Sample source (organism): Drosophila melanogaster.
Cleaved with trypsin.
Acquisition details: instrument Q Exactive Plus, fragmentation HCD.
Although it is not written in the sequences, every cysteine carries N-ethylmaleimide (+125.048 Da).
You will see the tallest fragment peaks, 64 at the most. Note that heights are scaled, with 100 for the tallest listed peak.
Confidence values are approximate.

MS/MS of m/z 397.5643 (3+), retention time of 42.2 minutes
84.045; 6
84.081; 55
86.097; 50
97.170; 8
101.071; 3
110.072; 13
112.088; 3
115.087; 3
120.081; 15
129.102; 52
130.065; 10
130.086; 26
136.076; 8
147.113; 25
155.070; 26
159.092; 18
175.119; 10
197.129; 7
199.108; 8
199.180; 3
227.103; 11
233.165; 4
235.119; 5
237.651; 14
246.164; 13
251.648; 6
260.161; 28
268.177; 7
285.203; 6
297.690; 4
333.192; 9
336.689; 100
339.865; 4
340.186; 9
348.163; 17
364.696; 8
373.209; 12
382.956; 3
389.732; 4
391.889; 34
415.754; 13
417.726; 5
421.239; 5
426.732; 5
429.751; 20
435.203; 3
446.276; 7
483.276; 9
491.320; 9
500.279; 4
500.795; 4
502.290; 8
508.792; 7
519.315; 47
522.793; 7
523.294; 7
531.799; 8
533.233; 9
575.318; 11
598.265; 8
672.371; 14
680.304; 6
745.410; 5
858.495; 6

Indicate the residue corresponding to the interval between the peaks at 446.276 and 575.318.
The peaks are 129.042 apart, matching glutamate (E) with residue mass 129.043.

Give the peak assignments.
[(147.11, "y1"), (333.19, "y2"), (446.28, "y3"), (575.32, "y4"), (672.37, "y5"), (336.69, "y5²⁺"), (531.80, "y8²⁺"), (285.20, "b2"), (519.32, "b4"), (260.16, "b4²⁺"), (745.41, "b6"), (373.21, "b6²⁺"), (858.50, "b7"), (429.75, "b7²⁺"), (522.79, "b8²⁺"), (129.10, "y1-H2O"), (130.09, "y1-NH3"), (268.18, "b2-NH3"), (502.29, "b4-NH3"), (251.65, "b4-NH3²⁺"), (364.70, "b6-NH3²⁺"), (421.24, "b7-NH3²⁺"), (491.32, "a4"), (391.89, "p-NH3³⁺"), (199.11, "internal-PE-CO"), (227.10, "internal-PE"), (235.12, "internal-PH"), (340.19, "internal-PEL"), (84.05, "imm E-H2O"), (84.08, "imm K-NH3"), (86.10, "imm L/I"), (110.07, "imm H"), (112.09, "imm R-NH3"), (159.09, "imm W"), (523.29, "b8²⁺ M+1")]

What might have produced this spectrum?
KRPHPELWK - 99%

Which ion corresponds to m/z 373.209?
The signal at m/z 373.209 corresponds to b6²⁺, namely the first 6 residues (KRPHPE), charge 2+.

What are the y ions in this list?
y1, y2, y3, y4, y5 and y8.